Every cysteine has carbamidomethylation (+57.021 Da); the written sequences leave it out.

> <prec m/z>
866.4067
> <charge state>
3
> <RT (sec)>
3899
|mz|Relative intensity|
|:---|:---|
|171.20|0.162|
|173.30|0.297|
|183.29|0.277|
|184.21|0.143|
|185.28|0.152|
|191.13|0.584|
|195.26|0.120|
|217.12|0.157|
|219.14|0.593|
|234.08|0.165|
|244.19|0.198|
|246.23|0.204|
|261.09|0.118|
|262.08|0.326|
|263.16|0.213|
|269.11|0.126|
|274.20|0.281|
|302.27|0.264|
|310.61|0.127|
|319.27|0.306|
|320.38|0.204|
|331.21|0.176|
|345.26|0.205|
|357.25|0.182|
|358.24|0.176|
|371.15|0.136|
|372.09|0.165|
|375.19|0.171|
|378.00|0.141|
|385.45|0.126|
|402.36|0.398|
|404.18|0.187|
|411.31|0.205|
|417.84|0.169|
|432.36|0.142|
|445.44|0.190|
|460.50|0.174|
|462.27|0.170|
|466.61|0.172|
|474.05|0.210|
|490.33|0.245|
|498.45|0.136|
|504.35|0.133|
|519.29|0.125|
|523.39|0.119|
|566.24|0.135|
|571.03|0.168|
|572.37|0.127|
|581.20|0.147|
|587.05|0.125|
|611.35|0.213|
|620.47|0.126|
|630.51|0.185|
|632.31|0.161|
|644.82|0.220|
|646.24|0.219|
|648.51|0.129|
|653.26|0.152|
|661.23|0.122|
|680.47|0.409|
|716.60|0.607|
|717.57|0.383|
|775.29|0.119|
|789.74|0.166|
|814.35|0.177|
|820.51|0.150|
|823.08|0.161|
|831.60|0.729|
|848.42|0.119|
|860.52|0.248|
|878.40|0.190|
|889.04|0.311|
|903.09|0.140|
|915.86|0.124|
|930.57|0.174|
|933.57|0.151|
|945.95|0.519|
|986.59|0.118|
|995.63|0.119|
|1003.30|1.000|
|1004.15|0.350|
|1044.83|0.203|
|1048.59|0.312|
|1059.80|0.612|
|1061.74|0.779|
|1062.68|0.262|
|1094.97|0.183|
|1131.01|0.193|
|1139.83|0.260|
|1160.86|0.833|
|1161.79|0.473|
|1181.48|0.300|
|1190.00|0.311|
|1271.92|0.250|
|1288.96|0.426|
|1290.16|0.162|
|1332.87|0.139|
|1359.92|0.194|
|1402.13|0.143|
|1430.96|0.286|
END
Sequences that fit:
1. FATCLDNDETAAQVETDKQEALK	firm
Molecular formula: C108H173N29O43S; Calculated mass: 2596.1963 Da; Matched intensity: 37%; Bonds covered: 13 of 22; Protein: Thioredoxin-like fold domain-containing protein (DR_0753, Q9RWB6); Location: 204-226; Precursor neutral mass: 2596.198 Da; Order not shown by the fragments: F1-A2, N7-T10, E15-T16, K18-Q19, E20-K23
Marked peaks: y4 at 460.50 | y6 at 716.60 | y7 at 831.60 | y9 at 1061.74 | y10 at 1160.86 | y10²⁺ at 581.20 | y11 at 1288.96 | y12 at 1359.92 | y12²⁺ at 680.47 | y13 at 1430.96 | y17²⁺ at 945.95 | y18²⁺ at 1003.30 | y19²⁺ at 1059.80 | y20²⁺ at 1139.83 | y21²⁺ at 1190.00 | b2 at 219.14 | b9-H2O at 1048.59 | y9 M+1 at 1062.68 | y10 M+1 at 1161.79 | y11 M+1 at 1290.16

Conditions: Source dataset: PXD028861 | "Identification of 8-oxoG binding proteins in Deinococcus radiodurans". Sample species: Deinococcus radiodurans R1 = ATCC 13939 = DSM 20539. The sample: strain: R1 (ATCC 13939); material: whole-cell lysate; genotype: wild type; treatment: 8-oxoG-modified RNA bait; medium: TGY; time: harvested at OD600 0.8; extract: RNA affinity pull-down eluate. Enzyme used for proteolysis: trypsin. Dissociation method: HCD. MS2 resolution: low (0.5 m/z tolerance).